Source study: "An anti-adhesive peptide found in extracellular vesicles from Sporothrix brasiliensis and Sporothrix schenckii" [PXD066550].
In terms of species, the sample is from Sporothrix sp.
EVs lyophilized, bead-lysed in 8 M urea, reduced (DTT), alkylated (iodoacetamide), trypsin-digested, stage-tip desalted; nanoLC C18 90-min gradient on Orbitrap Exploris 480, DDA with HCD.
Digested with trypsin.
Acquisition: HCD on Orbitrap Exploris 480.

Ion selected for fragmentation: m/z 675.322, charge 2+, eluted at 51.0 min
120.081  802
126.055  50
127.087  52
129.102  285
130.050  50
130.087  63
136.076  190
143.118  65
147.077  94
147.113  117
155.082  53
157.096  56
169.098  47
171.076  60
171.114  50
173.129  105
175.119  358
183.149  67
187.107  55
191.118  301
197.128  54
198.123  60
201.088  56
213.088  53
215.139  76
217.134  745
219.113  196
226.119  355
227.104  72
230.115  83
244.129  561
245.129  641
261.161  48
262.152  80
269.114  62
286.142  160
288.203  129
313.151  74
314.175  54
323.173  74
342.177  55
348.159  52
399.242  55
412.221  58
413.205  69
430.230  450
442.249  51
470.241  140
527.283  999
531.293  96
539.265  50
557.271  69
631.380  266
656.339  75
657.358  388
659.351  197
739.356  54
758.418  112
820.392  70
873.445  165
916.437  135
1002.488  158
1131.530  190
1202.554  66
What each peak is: immonium F = 120.081, y1 = 175.119, a2 = 191.118, b2 = 219.113, VQN internal = 342.177, b3 = 348.159, y3-H2O = 399.242, y4 = 531.293, y9-H2O++ = 557.271, y5 = 659.351, y6 = 758.418, y7 = 873.445, y8 = 1002.488, y9 = 1131.530, y10 = 1202.554
Sequence: FAEEDVQNLER
How sure: very strong
PTMs: none | Theoretical neutral mass: 1348.6259 Da | Bond coverage: 8 of 10 | Order not shown by the fragments: N8-E10